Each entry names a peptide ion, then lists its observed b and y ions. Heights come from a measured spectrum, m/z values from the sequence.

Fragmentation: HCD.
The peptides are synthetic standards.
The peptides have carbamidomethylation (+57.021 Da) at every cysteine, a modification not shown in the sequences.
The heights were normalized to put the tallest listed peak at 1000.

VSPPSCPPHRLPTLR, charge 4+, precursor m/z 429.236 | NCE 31
```
175.119 : 160 <y1>
187.108 : 130 <b2>
288.203 : 20 <y2>
362.889 : 10 <y9+++>
378.248 : 10 <y6++>
389.251 : 10 <y3>
446.777 : 60 <y7++>
477.594 : 500 <y12+++>
486.303 : 50 <y4>
495.304 : 150 <y8++>
509.945 : 240 <y13+++>
543.830 : 500 <y9++>
599.388 : 40 <y5>
623.846 : 270 <y10++>
667.362 : 720 <y11++>
715.888 : 1000 <y12++>
```

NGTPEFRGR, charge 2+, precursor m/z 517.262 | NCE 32
```
172.072 : 286 <b2>
175.119 : 143 <y1>
268.159 : 286 <y4++>
273.119 : 428 <b3>
381.206 : 1000 <y6++>
431.730 : 143 <y7++>
460.241 : 286 <y8++>
535.310 : 143 <y4>
761.405 : 857 <y6>
```

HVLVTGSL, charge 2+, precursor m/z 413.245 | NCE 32
```
110.071 : 500 <imm H>
132.102 : 940 <y1>
219.134 : 400 <y2>
237.135 : 1000 <b2>
275.671 : 10 <b5++>
276.155 : 30 <y3>
350.219 : 690 <b3>
449.287 : 510 <b4>
550.335 : 90 <b5>
589.356 : 100 <y6>
607.356 : 250 <b6>
694.388 : 110 <b7>
```

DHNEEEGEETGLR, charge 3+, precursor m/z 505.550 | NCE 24
```
175.119 : 240 <y1>
223.640 : 100 <y4++>
253.093 : 80 <b2>
288.203 : 130 <y2>
345.224 : 690 <y3>
367.136 : 70 <b3>
377.636 : 130 <b6++>
406.146 : 110 <b7++>
446.272 : 950 <y4>
496.179 : 280 <b4>
575.315 : 1000 <y5>
625.221 : 600 <b5>
704.357 : 120 <y6>
754.264 : 460 <b6>
761.379 : 490 <y7>
811.285 : 440 <b7>
890.421 : 70 <y8>
940.328 : 360 <b8>
1069.370 : 70 <b9>
```

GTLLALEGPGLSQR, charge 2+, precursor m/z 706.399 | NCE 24
```
175.119 : 40 <y1>
272.160 : 160 <b3>
303.178 : 40 <y2>
385.245 : 190 <b4>
390.210 : 190 <y3>
456.282 : 310 <b5>
478.762 : 30 <y9++>
503.294 : 30 <y4>
514.280 : 40 <y10++>
560.315 : 20 <y5>
569.366 : 190 <b6>
570.822 : 110 <y11++>
627.364 : 50 <y12++>
657.368 : 450 <y6>
698.408 : 220 <b7>
714.389 : 1000 <y7>
755.430 : 110 <b8>
843.432 : 550 <y8>
909.504 : 10 <b10>
956.516 : 410 <y9>
1022.588 : 40 <b11>
1027.553 : 370 <y10>
1140.637 : 60 <y11>
```

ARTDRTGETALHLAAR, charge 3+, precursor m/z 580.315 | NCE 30
```
175.119 : 900 <y1>
228.146 : 100 <b2>
246.156 : 50 <y2>
284.172 : 530 <y5++>
300.664 : 240 <b5++>
317.193 : 220 <y3>
340.714 : 110 <y6++>
351.188 : 70 <b6++>
376.232 : 80 <y7++>
379.699 : 90 <b7++>
426.756 : 130 <y8++>
430.277 : 500 <y4>
444.220 : 1000 <b4>
494.744 : 170 <b9++>
530.263 : 160 <b10++>
567.336 : 740 <y5>
570.312 : 60 <y11++>
586.805 : 610 <b11++>
648.363 : 650 <y12++>
655.334 : 750 <b12++>
680.420 : 250 <y6>
705.876 : 110 <y13++>
711.876 : 300 <b13++>
747.395 : 480 <b14++>
751.457 : 200 <y7>
756.400 : 580 <y14++>
782.913 : 460 <b15++>
852.505 : 270 <y8>
1038.569 : 50 <y10>
1139.617 : 80 <y11>
```

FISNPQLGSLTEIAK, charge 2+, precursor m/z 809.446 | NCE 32
```
147.113 : 110 <y1>
218.150 : 250 <y2>
261.160 : 730 <b2>
331.234 : 170 <y3>
348.192 : 190 <b3>
460.277 : 90 <y4>
462.235 : 110 <b4>
530.306 : 20 <y10++>
559.287 : 110 <b5>
561.324 : 220 <y5>
578.832 : 710 <y11++>
635.854 : 20 <y12++>
674.408 : 110 <y6>
679.370 : 30 <y13++>
687.346 : 40 <b6>
761.440 : 140 <y7>
800.430 : 80 <b7>
818.462 : 970 <y8>
931.546 : 560 <y9>
1059.604 : 130 <y10>
1156.657 : 1000 <y11>
1270.700 : 70 <y12>
1357.732 : 280 <y13>
```